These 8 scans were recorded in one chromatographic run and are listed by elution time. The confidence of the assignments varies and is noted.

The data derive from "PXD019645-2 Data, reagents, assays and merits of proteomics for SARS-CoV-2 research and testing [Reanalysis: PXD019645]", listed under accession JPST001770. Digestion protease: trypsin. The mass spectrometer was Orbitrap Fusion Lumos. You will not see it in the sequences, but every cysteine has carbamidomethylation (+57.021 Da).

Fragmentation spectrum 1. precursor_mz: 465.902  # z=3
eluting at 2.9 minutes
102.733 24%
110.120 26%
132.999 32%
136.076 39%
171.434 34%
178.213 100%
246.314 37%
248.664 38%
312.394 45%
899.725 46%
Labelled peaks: -
Top candidate: AAQAFLSDWTASK
Estimated probability: 0.60

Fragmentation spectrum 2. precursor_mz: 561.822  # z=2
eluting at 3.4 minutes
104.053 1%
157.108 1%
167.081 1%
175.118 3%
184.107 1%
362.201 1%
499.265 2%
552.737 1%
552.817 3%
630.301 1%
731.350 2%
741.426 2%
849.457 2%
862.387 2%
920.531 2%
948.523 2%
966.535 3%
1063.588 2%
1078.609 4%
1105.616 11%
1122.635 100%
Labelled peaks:
157.108,y1-H2O
175.118,y1
552.817,p-H2O 2+
741.426,y7
849.457,b8
920.531,a9
948.523,b9
966.535,y9
1122.635,p
Top candidate: RPQPTPTAVR
Estimated probability: 0.90

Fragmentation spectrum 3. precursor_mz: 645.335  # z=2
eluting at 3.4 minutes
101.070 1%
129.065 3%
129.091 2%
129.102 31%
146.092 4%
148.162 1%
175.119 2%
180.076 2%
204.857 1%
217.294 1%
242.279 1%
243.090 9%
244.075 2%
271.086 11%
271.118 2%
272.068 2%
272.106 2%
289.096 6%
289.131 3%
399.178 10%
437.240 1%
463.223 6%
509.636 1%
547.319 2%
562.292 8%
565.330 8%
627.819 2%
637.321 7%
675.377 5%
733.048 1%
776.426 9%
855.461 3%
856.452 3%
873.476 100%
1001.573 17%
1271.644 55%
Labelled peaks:
101.070,a1
175.119,y1
271.086,b2-H2O
272.068,b2-NH3
289.096,b2
289.131,int. CK
399.178,b3-H2O
437.240,y8 2+
463.223,y4
562.292,y5
675.377,y6
776.426,y7
855.461,y8-H2O
856.452,y8-NH3
873.476,y8
1001.573,y9
Top candidate: QCKPTIVSNSR
Estimated probability: 0.99

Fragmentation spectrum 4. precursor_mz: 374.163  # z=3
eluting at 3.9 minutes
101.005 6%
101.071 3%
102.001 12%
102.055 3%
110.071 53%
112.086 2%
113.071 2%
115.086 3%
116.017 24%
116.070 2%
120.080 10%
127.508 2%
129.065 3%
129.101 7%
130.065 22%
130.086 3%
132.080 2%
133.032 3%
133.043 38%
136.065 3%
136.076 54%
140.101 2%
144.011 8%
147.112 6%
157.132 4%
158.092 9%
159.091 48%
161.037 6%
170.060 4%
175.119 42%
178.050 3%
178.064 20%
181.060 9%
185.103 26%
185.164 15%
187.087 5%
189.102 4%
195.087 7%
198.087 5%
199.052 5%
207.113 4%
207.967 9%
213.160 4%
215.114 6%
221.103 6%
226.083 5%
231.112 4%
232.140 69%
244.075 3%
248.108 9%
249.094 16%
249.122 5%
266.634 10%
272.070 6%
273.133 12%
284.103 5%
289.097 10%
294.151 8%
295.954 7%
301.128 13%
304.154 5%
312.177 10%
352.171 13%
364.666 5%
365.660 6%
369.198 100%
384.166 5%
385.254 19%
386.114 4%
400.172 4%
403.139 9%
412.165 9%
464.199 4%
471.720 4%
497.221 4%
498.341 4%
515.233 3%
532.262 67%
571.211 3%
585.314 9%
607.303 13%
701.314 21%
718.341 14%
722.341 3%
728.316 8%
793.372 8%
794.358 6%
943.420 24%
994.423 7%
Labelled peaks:
101.071,Q immonium
110.071,H immonium
112.086,R-NH3 immonium
133.043,a1
136.076,Y immonium
158.092,y1-NH3
159.091,W immonium
175.119,y1
185.103,y3 2+
195.087,int. HG
215.114,y2-NH3
232.140,y2
266.634,y4 2+
272.070,b2-NH3
273.133,int. NW-CO
289.097,b2
301.128,int. NW
352.171,y3-NH3
369.198,y3
386.114,b3-NH3
403.139,b3
515.233,y4-NH3
532.262,y4
571.211,b4-H2O
701.314,y5-NH3
718.341,y5
943.420,y7-NH3
Top candidate: CQNWYHGR
Estimated probability: 0.99

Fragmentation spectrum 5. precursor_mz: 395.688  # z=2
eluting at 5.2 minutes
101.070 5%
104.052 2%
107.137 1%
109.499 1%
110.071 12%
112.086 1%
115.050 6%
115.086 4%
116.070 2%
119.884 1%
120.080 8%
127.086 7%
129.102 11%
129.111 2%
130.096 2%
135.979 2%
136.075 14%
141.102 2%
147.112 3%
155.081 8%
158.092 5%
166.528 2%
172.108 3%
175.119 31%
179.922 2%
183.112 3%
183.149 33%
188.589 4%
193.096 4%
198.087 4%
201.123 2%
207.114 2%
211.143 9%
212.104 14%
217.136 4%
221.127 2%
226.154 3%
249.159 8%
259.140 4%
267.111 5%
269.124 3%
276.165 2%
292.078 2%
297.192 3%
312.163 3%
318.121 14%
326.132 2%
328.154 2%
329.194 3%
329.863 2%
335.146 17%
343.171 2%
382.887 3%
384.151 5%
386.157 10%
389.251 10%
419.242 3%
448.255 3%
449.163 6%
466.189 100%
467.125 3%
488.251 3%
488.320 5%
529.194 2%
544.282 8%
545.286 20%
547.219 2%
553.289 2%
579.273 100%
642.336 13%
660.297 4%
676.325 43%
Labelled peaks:
104.052,M immonium
112.086,R-NH3 immonium
115.050,b2
127.086,int. GP-CO
155.081,int. GP
158.092,y1-NH3
175.119,y1
183.149,int. PL-CO
211.143,int. PL
212.104,b3
292.078,int. MC
318.121,y2-NH3
335.146,y2
449.163,y3-NH3
466.189,y3
579.273,y4
676.325,y5
Top candidate: GGPLMCR
Estimated probability: 0.98

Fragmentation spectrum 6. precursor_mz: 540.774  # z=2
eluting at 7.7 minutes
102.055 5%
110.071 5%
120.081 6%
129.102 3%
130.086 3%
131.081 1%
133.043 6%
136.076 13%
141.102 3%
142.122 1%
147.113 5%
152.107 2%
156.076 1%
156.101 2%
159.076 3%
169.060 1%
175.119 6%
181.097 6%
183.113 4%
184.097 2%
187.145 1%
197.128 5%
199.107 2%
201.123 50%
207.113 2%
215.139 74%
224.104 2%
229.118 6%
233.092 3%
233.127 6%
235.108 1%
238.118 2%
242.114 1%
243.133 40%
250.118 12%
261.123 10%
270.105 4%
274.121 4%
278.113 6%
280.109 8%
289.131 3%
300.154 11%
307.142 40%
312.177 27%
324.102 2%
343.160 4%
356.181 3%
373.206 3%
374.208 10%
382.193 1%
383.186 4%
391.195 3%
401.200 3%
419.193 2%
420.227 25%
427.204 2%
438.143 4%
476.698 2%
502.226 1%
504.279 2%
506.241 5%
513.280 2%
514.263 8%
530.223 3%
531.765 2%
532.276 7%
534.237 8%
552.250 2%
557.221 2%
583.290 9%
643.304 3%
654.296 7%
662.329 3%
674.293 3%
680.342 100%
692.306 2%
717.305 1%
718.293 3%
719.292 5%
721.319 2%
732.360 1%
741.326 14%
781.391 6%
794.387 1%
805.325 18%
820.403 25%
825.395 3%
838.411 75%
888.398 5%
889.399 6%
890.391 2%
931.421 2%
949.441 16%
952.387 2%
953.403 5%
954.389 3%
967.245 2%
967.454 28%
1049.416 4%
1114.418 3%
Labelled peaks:
102.055,E immonium
129.102,y1-H2O
130.086,y1-NH3
131.081,int. GT-CO
133.043,C(cam) immonium
136.076,Y immonium
147.113,y1
159.076,int. GT
181.097,int. TP-H2O
199.107,int. TP
215.139,a2
233.127,int. PY-CO
243.133,b2
261.123,int. PY
274.121,int. LC
289.131,y2-H2O
300.154,b3
307.142,y2
373.206,a4
374.208,int. PYL
382.193,y6-H2O 2+
391.195,y6 2+
401.200,b4
419.193,int. GTPY
420.227,y3
531.765,p-H2O 2+
534.237,int. PYLC
583.290,y4
643.304,b6-H2O
680.342,y5
781.391,y6
820.403,y7-H2O
838.411,y7
949.441,y8-H2O
967.454,y8
Top candidate: LEGTPYLCK
Estimated probability: 0.99

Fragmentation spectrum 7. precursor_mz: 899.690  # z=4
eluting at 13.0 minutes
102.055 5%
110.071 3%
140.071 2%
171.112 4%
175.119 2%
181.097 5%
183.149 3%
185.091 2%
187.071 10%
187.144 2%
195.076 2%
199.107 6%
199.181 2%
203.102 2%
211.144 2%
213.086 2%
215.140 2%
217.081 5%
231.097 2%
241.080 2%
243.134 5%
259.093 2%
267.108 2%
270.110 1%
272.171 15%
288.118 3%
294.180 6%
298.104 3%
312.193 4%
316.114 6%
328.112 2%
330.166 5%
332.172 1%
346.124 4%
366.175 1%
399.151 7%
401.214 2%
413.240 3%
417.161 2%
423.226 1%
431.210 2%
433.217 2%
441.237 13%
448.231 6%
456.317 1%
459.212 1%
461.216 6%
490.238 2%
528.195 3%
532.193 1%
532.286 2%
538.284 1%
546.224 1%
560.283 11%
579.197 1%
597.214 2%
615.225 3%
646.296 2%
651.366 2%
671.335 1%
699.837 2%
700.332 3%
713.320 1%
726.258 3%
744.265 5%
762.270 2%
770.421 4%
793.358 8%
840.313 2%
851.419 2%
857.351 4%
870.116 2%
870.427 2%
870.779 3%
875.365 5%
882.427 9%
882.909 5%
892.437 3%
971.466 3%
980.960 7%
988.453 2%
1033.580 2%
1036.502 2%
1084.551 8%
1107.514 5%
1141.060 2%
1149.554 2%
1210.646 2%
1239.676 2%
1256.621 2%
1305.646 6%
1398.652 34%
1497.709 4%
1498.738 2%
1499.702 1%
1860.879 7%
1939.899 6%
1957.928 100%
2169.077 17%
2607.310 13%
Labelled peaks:
102.055,a1
110.071,H immonium
171.112,int. PT-CO
175.119,y1
181.097,int. PT-H2O
183.149,int. IP-CO
187.071,int. GE
187.144,int. TL-CO
199.107,int. PT
203.102,a2
211.144,int. IP
213.086,b2-H2O
215.140,int. TL
217.081,int. ES
231.097,b2
241.080,int. EE-H2O
243.134,int. EI
259.093,int. EE
267.108,int. HE
270.110,b3-H2O
272.171,y2
288.118,b3
294.180,int. IPT-H2O
298.104,int. GEE-H2O
312.193,int. IPT
316.114,int. GEE
328.112,int. EES-H2O
330.166,int. SEI
332.172,int. PPH
346.124,int. EES
366.175,int. HEV
399.151,b4-H2O
401.214,y3
417.161,b4
441.237,int. PTLE
461.216,int. PPHE
490.238,y8 2+
528.195,b5-H2O
538.284,int. PTLEP
560.283,int. PPHEV
615.225,b6-H2O
646.296,y5
651.366,int. PTLEPL
699.837,y12 2+
744.265,b7-H2O
762.270,b7
793.358,y6
857.351,b8-H2O
870.116,y23 3+
875.365,b8
882.427,y15 2+
892.437,y7
988.453,b9
1084.551,y19 2+
1107.514,y9
1398.652,y12
1497.709,y13
1860.879,y16
1939.899,y17-H2O
1957.928,y17
Top candidate: ETGEESEIIPTLEPLPPHEVPGHQSVFMNEPR
Estimated probability: 0.99

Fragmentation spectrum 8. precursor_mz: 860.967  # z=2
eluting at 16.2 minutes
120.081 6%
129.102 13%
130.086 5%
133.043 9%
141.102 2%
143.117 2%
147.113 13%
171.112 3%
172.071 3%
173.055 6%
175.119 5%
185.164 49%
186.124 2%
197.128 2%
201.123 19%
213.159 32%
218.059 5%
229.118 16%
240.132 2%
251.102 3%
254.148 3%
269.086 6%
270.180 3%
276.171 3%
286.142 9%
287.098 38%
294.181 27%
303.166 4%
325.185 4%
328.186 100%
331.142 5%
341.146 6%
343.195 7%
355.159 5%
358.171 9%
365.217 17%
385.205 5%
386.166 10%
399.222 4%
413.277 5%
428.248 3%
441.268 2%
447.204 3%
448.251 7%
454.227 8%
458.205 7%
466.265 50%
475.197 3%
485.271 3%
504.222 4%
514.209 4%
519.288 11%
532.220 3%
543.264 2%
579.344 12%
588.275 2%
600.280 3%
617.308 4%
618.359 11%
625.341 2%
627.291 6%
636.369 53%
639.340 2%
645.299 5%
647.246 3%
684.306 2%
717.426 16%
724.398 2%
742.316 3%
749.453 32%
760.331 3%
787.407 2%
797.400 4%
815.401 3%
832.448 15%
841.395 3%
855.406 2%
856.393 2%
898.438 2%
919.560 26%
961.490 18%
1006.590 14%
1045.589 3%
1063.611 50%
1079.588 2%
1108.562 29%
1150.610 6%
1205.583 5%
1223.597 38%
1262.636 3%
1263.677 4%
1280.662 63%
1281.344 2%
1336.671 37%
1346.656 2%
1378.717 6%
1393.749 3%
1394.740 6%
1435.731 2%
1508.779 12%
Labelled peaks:
120.081,F immonium
129.102,y1-H2O
130.086,y1-NH3
133.043,C(cam) immonium
143.117,int. LG-CO
147.113,y1
171.112,int. LG
185.164,a2
201.123,int. LD-CO
213.159,b2
218.059,int. GC
229.118,int. LD
276.171,y2-H2O
294.181,y2
328.186,b3
331.142,int. LGC
343.195,int. GITA
365.217,y3
399.222,int. LDLG
413.277,a4
441.268,b4
448.251,y4-H2O
466.265,y4
579.344,y5
618.359,y6-H2O
636.369,y6
749.453,y7
919.560,y9
1006.590,y10
1063.611,y11
1280.662,y13
1393.749,y14
1508.779,y15
Top candidate: VLDLGCGSGLLGITAFK
Estimated probability: 0.99